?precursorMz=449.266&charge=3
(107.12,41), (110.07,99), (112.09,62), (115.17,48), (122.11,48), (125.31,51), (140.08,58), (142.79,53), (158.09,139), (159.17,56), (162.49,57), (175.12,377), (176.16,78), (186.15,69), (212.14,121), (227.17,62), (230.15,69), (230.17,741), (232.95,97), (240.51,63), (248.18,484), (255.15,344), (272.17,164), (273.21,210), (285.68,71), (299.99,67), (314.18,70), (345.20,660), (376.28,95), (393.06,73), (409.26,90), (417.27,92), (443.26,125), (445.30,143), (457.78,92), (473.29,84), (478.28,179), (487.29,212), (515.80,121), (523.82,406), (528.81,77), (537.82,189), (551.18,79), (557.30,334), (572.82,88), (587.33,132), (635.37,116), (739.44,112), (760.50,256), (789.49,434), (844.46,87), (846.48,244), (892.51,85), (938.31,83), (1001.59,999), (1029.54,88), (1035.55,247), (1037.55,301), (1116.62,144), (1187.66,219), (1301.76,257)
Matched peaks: immonium R-NH3 = 112.09; y1-NH3 = 158.09; y1 = 175.12; intact tag = 230.17; y2-NH3 = 255.15; y2 = 272.17; b1 = 345.20; precursor-H2O+++ = 443.26; internal SK(tmt) = 445.30; y6++ = 457.78; b5-H2O++ = 478.28; b5++ = 487.29; b6-H2O++ = 528.81; b6++ = 537.82; y5 = 557.30; b3 = 789.49; y7 = 1001.59
Proposed peptide: (tmt)-DSK(tmt)PSTPR - near certain
Calculated monoisotopic mass: 1344.7767 Da; Intensity explained: 49%; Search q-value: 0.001; Measured neutral mass: 1344.776 Da

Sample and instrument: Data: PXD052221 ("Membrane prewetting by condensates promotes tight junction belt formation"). This one is from Canis lupus familiaris. The sample: strain: MDCK-II. Digestion was done with trypsin. Recorded on Orbitrap Fusion Lumos.